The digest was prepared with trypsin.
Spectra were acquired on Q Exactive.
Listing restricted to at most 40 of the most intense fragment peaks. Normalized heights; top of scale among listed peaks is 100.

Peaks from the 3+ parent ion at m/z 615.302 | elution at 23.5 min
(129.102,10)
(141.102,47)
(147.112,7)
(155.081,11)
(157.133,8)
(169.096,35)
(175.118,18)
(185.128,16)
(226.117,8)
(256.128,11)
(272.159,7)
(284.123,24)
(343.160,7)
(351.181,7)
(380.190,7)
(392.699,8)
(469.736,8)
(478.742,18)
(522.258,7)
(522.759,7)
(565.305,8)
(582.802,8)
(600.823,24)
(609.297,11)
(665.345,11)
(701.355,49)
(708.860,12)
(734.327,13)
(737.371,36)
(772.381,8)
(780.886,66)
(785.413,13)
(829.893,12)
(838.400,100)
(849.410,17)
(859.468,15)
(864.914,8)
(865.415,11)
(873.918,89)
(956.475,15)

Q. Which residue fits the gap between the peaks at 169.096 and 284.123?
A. The spacing of 115.027 matches aspartate (D), whose residue mass is 115.027.

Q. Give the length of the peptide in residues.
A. Peptide length = 19 residues.

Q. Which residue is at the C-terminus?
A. Arginine (R).

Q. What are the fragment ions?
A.
141.102  a2
169.096  b2
175.118  y1
256.128  a3
284.123  b3
565.305  y11++
600.823  y12++
609.297  prec-H2O+++
665.345  y13++
708.860  y14++
737.371  y15++
772.381  y16-NH3++
780.886  y16++
829.893  y17-NH3++
838.400  y17++
859.468  y8
864.914  y18-H2O++
865.415  y18-H2O++ isotope
873.918  y18++

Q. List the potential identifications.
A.
- PADSGSEAGGRPATSTLNR (99%)

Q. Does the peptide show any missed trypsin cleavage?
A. The peptide contains none.

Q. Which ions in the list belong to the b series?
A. b2 and b3.

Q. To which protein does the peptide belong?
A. Eukaryotic translation initiation factor 4 gamma 1 (EIF4G1, A0A671XZG8), residues 1236 to 1254.

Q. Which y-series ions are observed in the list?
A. y1, y8, y11, y12, y13, y14, y15, y16, y17 and y18.